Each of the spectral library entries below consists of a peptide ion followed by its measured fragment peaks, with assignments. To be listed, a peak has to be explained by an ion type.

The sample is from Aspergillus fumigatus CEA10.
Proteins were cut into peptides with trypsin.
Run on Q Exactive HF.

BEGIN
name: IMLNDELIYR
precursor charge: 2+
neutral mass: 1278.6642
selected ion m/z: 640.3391
Mass	Relative intensity	assignment
136.076	29	immonium Y
158.093	14	y1-17
175.118	34	y1
217.137	100	a2
228.135	12	int. LN
245.130	27	b2
338.180	13	y2
564.348	19	y4
693.386	25	y5
808.419	22	y6
922.463	37	y7
1035.542	35	y8
1166.581	27	y9
END
Certainty: confident

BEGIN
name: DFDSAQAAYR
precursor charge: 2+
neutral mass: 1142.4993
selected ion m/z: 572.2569
Mass	Relative intensity	assignment
120.081	41	immonium F
136.075	9	immonium Y
175.119	18	y1
235.108	100	a2
263.103	19	b2
321.155	7	y2-17
378.128	8	b3
409.218	11	y3
480.256	15	y4
608.314	14	y5
679.352	11	y6
766.384	29	y7
881.411	25	y8
END
Certainty: confident